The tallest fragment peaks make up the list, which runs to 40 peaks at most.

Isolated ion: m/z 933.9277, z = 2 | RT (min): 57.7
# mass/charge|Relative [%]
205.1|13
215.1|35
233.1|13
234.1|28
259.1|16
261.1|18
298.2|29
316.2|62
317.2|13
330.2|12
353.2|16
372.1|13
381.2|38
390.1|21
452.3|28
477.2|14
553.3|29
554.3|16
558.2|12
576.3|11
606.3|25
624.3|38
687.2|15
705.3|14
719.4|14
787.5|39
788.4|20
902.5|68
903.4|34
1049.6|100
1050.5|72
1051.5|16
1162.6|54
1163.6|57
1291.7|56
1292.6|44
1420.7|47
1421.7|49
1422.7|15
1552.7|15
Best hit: VDTMEELFDYATAFSK
Match confidence: 0.99
Also possible: none close
Mods: none | Calculated mass: 1865.8393 Da | Bonds covered: 13 of 15 | Source protein: 4-hydroxybutyrate--CoA ligase [ADP-forming] (Nmar_0206, A9A1Y1) | Residues: 279-294 | Precursor neutral mass: 1865.841 Da
Peak assignments:
b2+: 215.1
y2+: 234.1
b3-H2O+: 298.2
b3+: 316.2
y3+: 381.2
y4+: 452.3
y5+: 553.3
b5-H2O+: 558.2
b5+: 576.3
y6-H2O+: 606.3
y6+: 624.3
b6-H2O+: 687.2
b6+: 705.3
y7+: 787.5
y7+ isotope: 788.4
y8+: 902.5
y8+ isotope: 903.4
y9+: 1049.6
y9+ isotope: 1050.5
y10+: 1162.6
y11+: 1291.7
y11+ isotope: 1292.6
y12+: 1420.7
y12+ isotope: 1421.7

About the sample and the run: Source organism: Nitrosopumilus maritimus SCM1. Sample details: strain: SCM1; material: whole cells; medium: trace metal clean medium with 1 mM ammonia. Digestion was done with trypsin. Source instrument: Orbitrap Fusion. Fragments were measured at unit resolution, so match them within 0.5 m/z.